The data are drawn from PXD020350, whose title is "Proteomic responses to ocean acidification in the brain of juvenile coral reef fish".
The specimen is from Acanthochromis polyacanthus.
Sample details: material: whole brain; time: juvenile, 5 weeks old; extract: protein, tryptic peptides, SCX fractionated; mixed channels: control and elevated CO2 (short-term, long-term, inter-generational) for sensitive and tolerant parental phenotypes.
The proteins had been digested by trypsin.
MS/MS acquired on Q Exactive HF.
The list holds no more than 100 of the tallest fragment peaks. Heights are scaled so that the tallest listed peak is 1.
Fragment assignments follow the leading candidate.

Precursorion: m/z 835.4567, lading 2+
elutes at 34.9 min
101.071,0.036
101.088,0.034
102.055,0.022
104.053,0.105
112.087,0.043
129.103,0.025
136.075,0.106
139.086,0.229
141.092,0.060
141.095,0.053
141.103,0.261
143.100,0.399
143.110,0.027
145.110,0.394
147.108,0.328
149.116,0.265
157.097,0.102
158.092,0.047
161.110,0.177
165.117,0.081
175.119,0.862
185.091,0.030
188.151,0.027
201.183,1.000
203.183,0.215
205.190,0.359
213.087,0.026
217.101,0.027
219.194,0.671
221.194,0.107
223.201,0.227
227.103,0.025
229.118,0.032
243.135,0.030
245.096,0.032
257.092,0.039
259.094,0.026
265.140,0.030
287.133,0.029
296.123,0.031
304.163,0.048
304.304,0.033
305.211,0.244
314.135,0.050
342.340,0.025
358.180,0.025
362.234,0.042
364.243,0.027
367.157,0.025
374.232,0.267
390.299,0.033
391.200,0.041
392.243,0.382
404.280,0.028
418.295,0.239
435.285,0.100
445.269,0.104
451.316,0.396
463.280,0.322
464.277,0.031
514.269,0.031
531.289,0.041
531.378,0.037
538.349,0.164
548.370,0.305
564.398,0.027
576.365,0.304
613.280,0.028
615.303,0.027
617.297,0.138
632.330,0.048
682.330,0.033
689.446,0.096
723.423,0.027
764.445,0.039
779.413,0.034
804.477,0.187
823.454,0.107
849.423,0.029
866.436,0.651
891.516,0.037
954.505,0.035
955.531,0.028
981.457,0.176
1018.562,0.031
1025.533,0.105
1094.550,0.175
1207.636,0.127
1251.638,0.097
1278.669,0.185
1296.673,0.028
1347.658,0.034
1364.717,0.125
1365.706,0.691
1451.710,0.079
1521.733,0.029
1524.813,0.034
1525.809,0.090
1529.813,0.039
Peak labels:
immonium E 102.055
immonium R-NH3 112.087
y1-NH3 158.092
y1 175.119
y2-NH3 287.133
y2 304.163
whole tag 305.211
a1 364.243
b1 392.243
a2 435.285
b2-H2O 445.269
b2 463.280
y4-NH3 514.269
y4 531.289
a3 548.370
b3 576.365
y5-NH3 615.303
y5 632.330
b4 689.446
y6 779.413
b5 804.477
y7-NH3 849.423
y7 866.436
b6 891.516
y8 981.457
y9 1094.550
y10 1207.636
y11 1278.669
Sequence: (+304.21)-SALLDSFTNLER
P(correct): 99%
Formula: C66[13C]7H120N19[15N]O24 | Monoisotopic mass: 1668.8990 Da | Error: -0.1 ppm | Cleavages seen: 10 of 11 | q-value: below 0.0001